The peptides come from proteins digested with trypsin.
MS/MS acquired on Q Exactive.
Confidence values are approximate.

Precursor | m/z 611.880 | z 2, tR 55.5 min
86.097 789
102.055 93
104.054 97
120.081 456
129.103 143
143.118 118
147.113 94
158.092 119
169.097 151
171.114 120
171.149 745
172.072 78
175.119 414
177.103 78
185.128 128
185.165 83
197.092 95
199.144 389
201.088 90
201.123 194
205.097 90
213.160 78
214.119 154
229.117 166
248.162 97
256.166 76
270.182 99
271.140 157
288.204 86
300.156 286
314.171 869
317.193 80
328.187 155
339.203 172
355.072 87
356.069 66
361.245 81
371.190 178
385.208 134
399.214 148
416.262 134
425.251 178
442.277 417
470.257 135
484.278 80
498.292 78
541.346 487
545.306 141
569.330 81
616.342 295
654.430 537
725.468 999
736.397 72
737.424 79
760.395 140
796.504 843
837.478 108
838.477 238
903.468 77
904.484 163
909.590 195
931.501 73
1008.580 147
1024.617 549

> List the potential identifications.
{"VVDLAAIVPAVR": "99%"}

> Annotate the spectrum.
175.119 -> y1, 442.277 -> y4, 541.346 -> y5, 654.430 -> y6, 725.468 -> y7, 796.504 -> y8, 909.590 -> y9, 1024.617 -> y10, 199.144 -> b2, 314.171 -> b3, 498.292 -> b5, 569.330 -> b6, 158.092 -> y1-NH3, 425.251 -> y4-NH3, 171.149 -> a2, 143.118 -> internal AV-CO, 169.097 -> internal PA, 171.114 -> internal AV, 185.128 -> internal LA, 185.165 -> internal IV-CO, 201.123 -> internal DL-CO, 213.160 -> internal IV, 229.117 -> internal DL, 256.166 -> internal LAA, 300.156 -> internal DLA, 328.187 -> internal VDL, 371.190 -> internal DLAA, 86.097 -> L/I immonium

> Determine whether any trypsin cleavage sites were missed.
There are none.

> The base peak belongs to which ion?
The signal at m/z 725.468 corresponds to y7, namely the last 7 residues (AIVPAVR), charge 1+.